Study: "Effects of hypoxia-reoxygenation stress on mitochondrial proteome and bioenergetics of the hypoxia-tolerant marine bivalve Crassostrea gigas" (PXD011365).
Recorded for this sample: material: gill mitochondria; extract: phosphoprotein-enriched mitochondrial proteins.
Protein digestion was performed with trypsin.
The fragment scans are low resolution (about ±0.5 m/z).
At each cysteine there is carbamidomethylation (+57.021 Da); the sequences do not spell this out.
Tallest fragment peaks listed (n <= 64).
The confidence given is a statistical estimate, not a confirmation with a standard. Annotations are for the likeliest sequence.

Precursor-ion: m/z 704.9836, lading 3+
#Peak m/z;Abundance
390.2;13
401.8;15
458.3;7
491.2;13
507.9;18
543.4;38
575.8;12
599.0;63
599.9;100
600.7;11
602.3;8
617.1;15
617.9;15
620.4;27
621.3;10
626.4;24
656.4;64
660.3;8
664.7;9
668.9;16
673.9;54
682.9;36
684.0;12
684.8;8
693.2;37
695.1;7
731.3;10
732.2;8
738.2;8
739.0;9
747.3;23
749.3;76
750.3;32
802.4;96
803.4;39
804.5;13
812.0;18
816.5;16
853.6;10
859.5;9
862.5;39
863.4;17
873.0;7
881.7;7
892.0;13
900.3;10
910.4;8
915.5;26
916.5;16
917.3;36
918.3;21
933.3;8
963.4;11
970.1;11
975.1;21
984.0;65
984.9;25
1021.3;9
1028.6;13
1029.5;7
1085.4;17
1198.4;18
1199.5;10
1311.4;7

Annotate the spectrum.
390.2 y3; 491.2 y4; 620.4 y5; 749.3 y6; 862.5 y7; 963.4 y8; 1021.3 b8; 575.8 b9++; 626.4 b10++; 682.9 b11++; 747.3 b12++; 812.0 b13++; 984.0 b16++; 731.3 y6-H2O; 673.9 b11-H2O++; 853.6 b14-H2O++; 621.3 y5 isotope; 750.3 y6 isotope; 863.4 y7 isotope

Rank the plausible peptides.
YNRDDDIEETLEETGWK
Assignment confidence: 99%
Alternatives: none close

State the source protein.
Transmembrane 9 superfamily member (A0A8W8J331), residues 297 to 313.

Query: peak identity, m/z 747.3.
m/z 747.3 is b12++: the first 12 residues (YNRDDDIEETLE), charge 2+.